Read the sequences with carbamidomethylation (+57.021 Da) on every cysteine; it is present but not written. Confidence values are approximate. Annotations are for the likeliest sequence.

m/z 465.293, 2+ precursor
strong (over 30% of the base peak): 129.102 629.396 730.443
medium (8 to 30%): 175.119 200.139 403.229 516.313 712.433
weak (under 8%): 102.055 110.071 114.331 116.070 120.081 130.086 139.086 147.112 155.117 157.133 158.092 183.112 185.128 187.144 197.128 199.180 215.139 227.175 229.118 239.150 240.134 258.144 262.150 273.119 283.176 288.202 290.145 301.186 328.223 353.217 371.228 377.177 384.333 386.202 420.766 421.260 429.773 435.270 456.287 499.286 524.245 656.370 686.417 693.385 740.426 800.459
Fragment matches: 175.119 [y1 +R]; 290.145 [y2 +D]; 403.229 [y3 +I]; 516.313 [y4 +L]; 629.396 [y5 +L]; 730.443 [y6 +T]; 429.773 [y7++ +K]; 200.139 [b2 +AK]; 301.186 [b3 +T]; 158.092 [y1-NH3]; 273.119 [y2-NH3]; 386.202 [y3-NH3]; 499.286 [y4-NH3]; 712.433 [y6-H2O]; 420.766 [y7-H2O++]; 421.260 [y7-NH3++]; 183.112 [b2-NH3]; 283.176 [b3-H2O]; 456.287 [precursor-H2O++]; 187.144 [internal-TL-CO]; 197.128 [internal-TL-H2O]; 199.180 [internal-LL-CO]; 215.139 [internal-TL]; 227.175 [internal-LL]; 229.118 [internal-ID]; 328.223 [internal-TLL]
Candidate: AKTLLIDR
Confidence in the match: 99%
Modifications: none
Chemical formula: C41H76N12O12
Calculated mass: 928.5706 Da
Matched intensity: 64%
Species: Homo sapiens

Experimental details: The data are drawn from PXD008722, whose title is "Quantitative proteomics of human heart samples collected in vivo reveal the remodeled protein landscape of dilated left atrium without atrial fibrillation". organism=Homo sapiens. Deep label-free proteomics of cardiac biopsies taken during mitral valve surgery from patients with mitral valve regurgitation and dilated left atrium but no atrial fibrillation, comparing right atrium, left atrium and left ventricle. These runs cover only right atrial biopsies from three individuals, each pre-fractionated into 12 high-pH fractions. Sample details: material: right atrium biopsy; clinical group: mitral valve regurgitation; fraction: 12. Digestion protease: trypsin. Instrument used: Q Exactive. Fragmentation used: HCD.